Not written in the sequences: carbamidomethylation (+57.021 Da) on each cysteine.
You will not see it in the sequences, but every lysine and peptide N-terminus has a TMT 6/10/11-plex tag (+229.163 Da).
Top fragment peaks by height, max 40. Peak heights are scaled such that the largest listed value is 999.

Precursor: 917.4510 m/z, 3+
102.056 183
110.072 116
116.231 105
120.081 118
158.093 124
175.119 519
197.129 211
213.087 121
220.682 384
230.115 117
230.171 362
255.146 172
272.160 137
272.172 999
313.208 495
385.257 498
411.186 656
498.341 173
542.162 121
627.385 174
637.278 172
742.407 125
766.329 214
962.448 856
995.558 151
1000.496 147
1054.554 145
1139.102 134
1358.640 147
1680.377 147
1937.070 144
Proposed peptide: T(ph)PEELTILGETQEEEDEILPR, probability 99%
PTMs: phosphorylation on T1
Formula: C112[13C]4H190N26[15N]O47P
Error: +5.9 ppm
Protein's organism: Mus musculus
Measured neutral mass: 2749.331 Da
Residues whose order the peaks leave open: P2-E3, L5-E10, T11-E13
Peak annotations: 272.172 y2+ | 962.448 b6-H2O+ | 411.186 b1+ | 175.119 y1+ | 385.257 y3+ | 230.171 intact tag | 766.329 b4+ | 102.056 E immonium | 627.385 y5+ | 498.341 y4+ | 637.278 b3+ | 255.146 y2-NH3+ | 995.558 b7-H3PO4+ | 1358.640 y11+ | 1000.496 y8+ | 742.407 y6+ | 158.093 y1-NH3+ | 230.115 int. TQ

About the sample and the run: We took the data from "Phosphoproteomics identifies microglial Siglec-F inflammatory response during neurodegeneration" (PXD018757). Material from Mus musculus was analysed. Recorded for this sample: method: TMT labelled, phosphopeptide enrichment, LC-MS/MS. Proteolysis was carried out with trypsin. Fragmentation was carried out by HCD.